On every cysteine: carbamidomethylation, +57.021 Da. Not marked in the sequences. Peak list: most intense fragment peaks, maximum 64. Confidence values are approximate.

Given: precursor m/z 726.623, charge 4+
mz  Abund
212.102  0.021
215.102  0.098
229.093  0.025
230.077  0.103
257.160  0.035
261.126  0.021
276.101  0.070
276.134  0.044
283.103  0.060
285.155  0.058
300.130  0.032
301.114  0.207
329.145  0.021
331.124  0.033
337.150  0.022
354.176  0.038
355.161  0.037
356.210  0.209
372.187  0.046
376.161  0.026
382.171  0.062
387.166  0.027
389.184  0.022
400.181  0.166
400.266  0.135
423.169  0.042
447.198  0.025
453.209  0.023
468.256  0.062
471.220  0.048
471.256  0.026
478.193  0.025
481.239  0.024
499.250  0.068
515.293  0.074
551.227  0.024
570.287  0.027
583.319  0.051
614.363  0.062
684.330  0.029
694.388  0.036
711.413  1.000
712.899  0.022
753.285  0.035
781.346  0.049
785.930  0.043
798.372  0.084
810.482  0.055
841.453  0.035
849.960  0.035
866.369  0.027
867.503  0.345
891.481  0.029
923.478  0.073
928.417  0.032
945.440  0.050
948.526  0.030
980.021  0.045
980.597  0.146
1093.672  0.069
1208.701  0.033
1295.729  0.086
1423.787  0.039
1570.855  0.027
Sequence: VDGGAVANNFLM(+15.99)QFQSDILGVPVDRPK
Match probability: 0.99
Also possible: n/a
Formula: C128H203N35O40S; Calculated monoisotopic mass: 2902.4647 Da; Matched intensity: 87%; Cleavages seen: 21 of 26; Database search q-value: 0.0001; Species: Tepidanaerobacter acetatoxydans; Measured neutral mass: 2902.463 Da; Order not shown by the fragments: V1-D2, R25-K27
Fragment annotation: y6 at 711.413 | y8 at 867.503 | y6^2+ at 356.210 | int DGGA at 301.114 | b5 at 400.181 | y3 at 400.266 | int DGG at 230.077 | b2 at 215.102 | y12 at 1295.729 | b9 at 798.372 | y4 at 515.293 | y16^2+ at 923.478 | int M(+15.99)Q at 276.101 | y10 at 1093.672 | b6 at 499.250 | y5 at 614.363 | int PVDR at 468.256 | b5-H2O at 382.171 | int VAN at 285.155 | y7 at 810.482 | b10 at 945.440 | b9-NH3 at 781.346 | a5 at 372.187 | y17^2+ at 980.021 | int QF at 276.134 | y14^2+ at 785.930 | int M(+15.99)QF at 423.169 | y13 at 1423.787 | y6-NH3 at 694.388 | y15-NH3^2+ at 841.453 | y15^2+ at 849.960 | y11 at 1208.701 | int QSD at 331.124 | int ANN at 300.130 | b10-NH3 at 928.417 | b8 at 684.330 | y16-CH4SO^2+ at 891.481 | b7 at 570.287 | y14 at 1570.855 | a6 at 471.256 | int NNF at 376.161 | int FQSD at 478.193 | int NN at 229.093 | int ANNF at 447.198 | int M(+15.99)QFQ at 551.227 | b6-H2O at 481.239 | int LM(+15.99)Q at 389.184 | b4 at 329.145 | int LM(+15.99) at 261.126

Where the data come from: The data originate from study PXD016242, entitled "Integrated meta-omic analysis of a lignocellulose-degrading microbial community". Sample conditions: organism: SEM1b microbial consortium (Ruminiclostridium thermocellum, Coprothermobacter proteolyticus, Methanothermobacter thermautotrophicus and others); material: cells from culture; medium: spruce cellulose medium; time: 18 h. Cleaved with trypsin. Instrument = Q Exactive; fragmentation = HCD.